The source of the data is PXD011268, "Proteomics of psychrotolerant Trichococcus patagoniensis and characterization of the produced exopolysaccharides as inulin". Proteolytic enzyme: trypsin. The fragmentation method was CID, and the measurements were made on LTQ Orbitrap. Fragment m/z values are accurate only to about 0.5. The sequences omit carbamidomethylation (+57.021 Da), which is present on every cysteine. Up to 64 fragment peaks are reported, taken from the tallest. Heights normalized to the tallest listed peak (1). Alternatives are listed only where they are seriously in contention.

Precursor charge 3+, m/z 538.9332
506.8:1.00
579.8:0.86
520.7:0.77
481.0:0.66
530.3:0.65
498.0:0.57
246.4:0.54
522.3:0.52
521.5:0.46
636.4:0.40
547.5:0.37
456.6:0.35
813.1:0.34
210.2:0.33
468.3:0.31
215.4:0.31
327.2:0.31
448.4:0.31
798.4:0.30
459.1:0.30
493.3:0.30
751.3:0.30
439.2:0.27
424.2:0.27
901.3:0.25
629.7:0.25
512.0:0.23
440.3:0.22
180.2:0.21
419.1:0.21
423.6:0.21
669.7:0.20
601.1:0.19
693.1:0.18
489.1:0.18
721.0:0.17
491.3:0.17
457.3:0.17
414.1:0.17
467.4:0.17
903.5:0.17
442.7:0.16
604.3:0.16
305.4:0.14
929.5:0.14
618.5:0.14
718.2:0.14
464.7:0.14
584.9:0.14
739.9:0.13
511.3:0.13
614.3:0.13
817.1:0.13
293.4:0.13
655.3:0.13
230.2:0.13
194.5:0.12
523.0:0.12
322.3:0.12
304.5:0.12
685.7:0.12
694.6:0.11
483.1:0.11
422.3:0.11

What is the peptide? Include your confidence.
GGDQVVVRAENEDAR (prob. 99%)

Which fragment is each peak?
  246.4 y2+
  604.3 y5+
  481.0 y8++
  530.3 y9++
  579.8 y10++
  629.7 y11++
  230.2 b3+
  457.3 b5+
  655.3 b7+
  685.7 b13++
  721.0 b14++
  439.2 b5-H2O+

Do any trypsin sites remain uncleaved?
After R8; 1 in total.